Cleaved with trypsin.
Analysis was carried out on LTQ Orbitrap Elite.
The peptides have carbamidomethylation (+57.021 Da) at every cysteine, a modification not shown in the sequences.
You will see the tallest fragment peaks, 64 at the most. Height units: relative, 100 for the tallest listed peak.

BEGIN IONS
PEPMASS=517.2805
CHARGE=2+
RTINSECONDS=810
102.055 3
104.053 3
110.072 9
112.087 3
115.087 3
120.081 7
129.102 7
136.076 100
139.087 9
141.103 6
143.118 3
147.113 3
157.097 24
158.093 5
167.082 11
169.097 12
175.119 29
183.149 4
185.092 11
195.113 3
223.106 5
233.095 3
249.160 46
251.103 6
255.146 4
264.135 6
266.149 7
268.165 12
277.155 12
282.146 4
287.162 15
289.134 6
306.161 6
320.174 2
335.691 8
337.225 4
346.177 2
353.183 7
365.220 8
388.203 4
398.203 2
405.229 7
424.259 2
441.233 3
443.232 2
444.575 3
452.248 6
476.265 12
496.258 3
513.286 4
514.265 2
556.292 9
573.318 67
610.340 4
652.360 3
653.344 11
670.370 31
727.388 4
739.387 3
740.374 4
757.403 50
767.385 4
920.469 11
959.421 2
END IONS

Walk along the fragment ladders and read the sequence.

Precursor neutral mass is 1032.546 Da (m/z 517.2805, charge state 2+).

In the y series, reading runs from the C-terminus and begins at water plus a proton (19.018):
y1 175.119: +156.101 = R
y2 306.161: +131.042 = M
y3 405.229: +99.068 = V
y4 476.265: +71.036 = A
y5 573.318: +97.053 = P
y6 670.370: +97.052 = P
y7 757.403: +87.033 = S
y8 920.469: +163.066 = Y
MH+ minus the last y ion: 113.08 = L/I

The match is the peptide IYSPPAVMR. Its calculated mass is 1032.543 Da. The mass differences alone cannot distinguish L from I.

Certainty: 99%
Ions assigned:
| m/z | ion |
|---|---|
| 104.053 | M immonium |
| 112.087 | R-NH3 immonium |
| 136.076 | Y immonium |
| 141.103 | internal-PA-CO |
| 157.097 | internal-SP-CO |
| 158.093 | y1-NH3 |
| 167.082 | internal-SP-H2O |
| 169.097 | internal-PA |
| 175.119 | y1 |
| 185.092 | internal-SP |
| 195.113 | internal-PP |
| 223.106 | internal-YS-CO |
| 249.160 | a2 |
| 251.103 | internal-YS |
| 264.135 | internal-SPP-H2O |
| 266.149 | internal-PPA |
| 268.165 | internal-PAV |
| 277.155 | b2 |
| 282.146 | internal-SPP |
| 287.162 | y5++ |
| 289.134 | y2-NH3 |
| 306.161 | y2 |
| 335.691 | y6++ |
| 346.177 | b3-H2O |
| 353.183 | internal-SPPA |
| 365.220 | internal-PPAV |
| 388.203 | y3-NH3 |
| 405.229 | y3 |
| 443.232 | b4-H2O |
| 476.265 | y4 |
| 496.258 | internal-PPAVM |
| 556.292 | y5-NH3 |
| 573.318 | y5 |
| 653.344 | y6-NH3 |
| 670.370 | y6 |
| 739.387 | y7-H2O |
| 740.374 | y7-NH3 |
| 757.403 | y7 |
| 920.469 | y8 |